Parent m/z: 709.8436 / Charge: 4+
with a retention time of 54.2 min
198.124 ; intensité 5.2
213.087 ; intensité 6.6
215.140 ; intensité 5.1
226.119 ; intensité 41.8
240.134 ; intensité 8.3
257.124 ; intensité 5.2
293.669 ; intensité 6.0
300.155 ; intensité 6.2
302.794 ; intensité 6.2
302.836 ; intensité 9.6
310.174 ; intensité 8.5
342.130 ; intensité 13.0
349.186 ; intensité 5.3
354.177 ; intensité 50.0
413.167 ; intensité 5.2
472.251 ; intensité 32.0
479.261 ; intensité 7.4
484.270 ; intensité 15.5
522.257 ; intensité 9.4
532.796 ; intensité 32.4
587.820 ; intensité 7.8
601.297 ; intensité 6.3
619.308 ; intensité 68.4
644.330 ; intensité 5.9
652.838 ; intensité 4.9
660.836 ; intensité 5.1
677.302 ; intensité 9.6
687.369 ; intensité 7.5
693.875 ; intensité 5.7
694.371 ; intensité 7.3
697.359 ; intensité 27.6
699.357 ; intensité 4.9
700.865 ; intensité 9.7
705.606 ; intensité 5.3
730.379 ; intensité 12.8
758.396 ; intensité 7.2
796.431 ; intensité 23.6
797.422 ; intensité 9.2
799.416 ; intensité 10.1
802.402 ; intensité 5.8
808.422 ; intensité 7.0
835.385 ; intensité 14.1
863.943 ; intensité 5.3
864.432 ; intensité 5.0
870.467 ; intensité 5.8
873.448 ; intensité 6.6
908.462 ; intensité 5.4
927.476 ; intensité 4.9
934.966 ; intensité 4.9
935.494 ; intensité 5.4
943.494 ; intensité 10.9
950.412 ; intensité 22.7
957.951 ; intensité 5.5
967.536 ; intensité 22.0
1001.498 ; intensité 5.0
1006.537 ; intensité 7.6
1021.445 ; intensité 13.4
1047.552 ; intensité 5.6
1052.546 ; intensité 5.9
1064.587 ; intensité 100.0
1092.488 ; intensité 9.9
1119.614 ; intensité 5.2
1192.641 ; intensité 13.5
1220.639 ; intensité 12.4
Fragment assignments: [(310.17, "y2"), (522.26, "y4"), (619.31, "y5"), (835.39, "y7"), (950.41, "y8"), (1021.45, "y9"), (1092.49, "y10"), (472.25, "b4"), (697.36, "b6"), (349.19, "b6++"), (796.43, "b7"), (943.49, "b8"), (644.33, "b11++"), (693.88, "b12++"), (808.42, "b14++"), (908.46, "b16++"), (1001.50, "b18++"), (601.30, "y5-H2O"), (799.42, "b14-H2O++"), (863.94, "b15-H2O++"), (864.43, "b15-NH3++"), (934.97, "b17-H2O++"), (694.37, "b12++ iso1")]
Top candidate: RISDPQVFSKEVQTEAADSEPPDYK
Posterior probability: 99%
Modified residues: none; Monoisotopic mass: 2835.3563 Da; Bonds covered: 14 of 24; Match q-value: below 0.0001; Order not shown by the fragments: R1-D4, P5-Q6, S9-E11, Q13-T14, S19-E20, P22-D23, Y24-K25

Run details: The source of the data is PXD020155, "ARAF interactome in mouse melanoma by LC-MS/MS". Species of origin: Mus musculus. Sample details: strain: NRAS-mutated mouse melanoma cells; material: cultured melanoma cells; medium: HAM F-12 with 10% fetal bovine serum; extract: anti-ARAF immunoprecipitation, on-bead tryptic digest. Proteins were cut into peptides with trypsin. Peptides were fragmented with HCD and the spectra were recorded on Q Exactive HF-X.